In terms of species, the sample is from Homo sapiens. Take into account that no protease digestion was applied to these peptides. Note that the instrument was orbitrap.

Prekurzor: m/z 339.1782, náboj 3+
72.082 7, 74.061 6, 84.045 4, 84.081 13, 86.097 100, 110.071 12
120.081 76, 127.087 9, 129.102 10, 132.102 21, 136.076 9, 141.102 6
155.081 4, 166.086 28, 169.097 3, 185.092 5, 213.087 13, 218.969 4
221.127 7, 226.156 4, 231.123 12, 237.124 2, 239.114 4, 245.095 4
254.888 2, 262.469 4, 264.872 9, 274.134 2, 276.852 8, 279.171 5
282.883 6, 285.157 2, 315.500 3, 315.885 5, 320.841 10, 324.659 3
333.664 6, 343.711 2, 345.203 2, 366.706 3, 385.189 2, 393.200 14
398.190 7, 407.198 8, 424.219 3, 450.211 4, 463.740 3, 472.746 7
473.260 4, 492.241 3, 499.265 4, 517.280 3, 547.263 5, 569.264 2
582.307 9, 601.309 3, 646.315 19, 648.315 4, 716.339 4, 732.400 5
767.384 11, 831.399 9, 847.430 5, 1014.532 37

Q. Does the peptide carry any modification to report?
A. No modification to report.

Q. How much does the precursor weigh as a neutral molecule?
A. A neutral mass of 1014.513 Da follows from (m/z − 1.00728) × 3.

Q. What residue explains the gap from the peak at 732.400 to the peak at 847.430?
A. The difference is 115.030, which corresponds to aspartate (D), residue mass 115.027.

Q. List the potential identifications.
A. APDSKHTFL (99%)

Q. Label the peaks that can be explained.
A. T immonium at 74.06, K-NH3 immonium at 84.08, L/I immonium at 86.10, H immonium at 110.07, F immonium at 120.08, y1 at 132.10, a2 at 141.10, b2 at 169.10, PD-CO internal at 185.09, PD internal at 213.09, HT internal at 239.11, y2 at 279.17, y8+++ at 315.50, y6++ at 366.71, y7++ at 424.22, y8-H2O++ at 463.74, y8++ at 472.75, y4-H2O at 499.27, y4 at 517.28, y6 at 732.40, y7 at 847.43